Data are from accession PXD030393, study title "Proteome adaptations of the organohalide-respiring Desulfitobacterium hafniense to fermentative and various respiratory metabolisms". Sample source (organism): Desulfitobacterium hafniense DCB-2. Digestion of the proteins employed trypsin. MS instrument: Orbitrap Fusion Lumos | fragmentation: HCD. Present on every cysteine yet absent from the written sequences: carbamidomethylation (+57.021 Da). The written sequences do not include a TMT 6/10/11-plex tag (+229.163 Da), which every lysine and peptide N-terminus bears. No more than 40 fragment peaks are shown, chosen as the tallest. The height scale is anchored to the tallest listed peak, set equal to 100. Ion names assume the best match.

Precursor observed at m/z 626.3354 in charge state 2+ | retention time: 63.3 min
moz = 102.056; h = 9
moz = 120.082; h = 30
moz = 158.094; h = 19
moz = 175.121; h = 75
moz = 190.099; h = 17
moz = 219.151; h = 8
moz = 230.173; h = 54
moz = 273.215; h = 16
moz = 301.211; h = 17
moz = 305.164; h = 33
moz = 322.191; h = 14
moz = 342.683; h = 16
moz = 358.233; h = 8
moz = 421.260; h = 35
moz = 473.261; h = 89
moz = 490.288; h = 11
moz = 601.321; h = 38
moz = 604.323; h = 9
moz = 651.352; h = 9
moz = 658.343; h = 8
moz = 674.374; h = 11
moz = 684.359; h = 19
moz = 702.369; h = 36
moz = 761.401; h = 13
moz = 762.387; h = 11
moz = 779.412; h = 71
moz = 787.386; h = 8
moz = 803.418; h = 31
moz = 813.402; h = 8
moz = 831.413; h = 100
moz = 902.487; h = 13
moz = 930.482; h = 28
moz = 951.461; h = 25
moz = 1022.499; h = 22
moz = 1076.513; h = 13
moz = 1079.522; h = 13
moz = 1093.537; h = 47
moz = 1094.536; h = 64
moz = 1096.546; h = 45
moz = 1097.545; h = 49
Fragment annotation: 175.121: y1 +R, 322.191: y2 +F, 421.260: y3 +V, 651.352: y5 +TE, 779.412: y6 +Q, 951.461: y8 +GD, 301.211: b1 +A, 358.233: b2 +G, 473.261: b3 +D, 601.321: b4 +Q, 702.369: b5 +T, 831.413: b6 +E, 930.482: b7 +V, 158.094: y1-NH3, 305.164: y2-NH3, 761.401: y6-H2O, 762.387: y6-NH3, 684.359: b5-H2O, 813.402: b6-H2O, 273.215: a1, 674.374: a5, 803.418: a6, 902.487: a7, 102.056: immonium E, 120.082: immonium F, 230.173: tag ion
Sequence: AGDQTEVFR (confidence 99%)
Intensity explained: 71%
Protein: Rubrerythrin (Dhaf_0382, B8G1S6)
Protein positions: 67-75
Protein's organism: Desulfitobacterium hafniense
Neutral mass: 1250.656 Da
Specificity: one end was not made by the enzyme
Residues the ladder does not order: none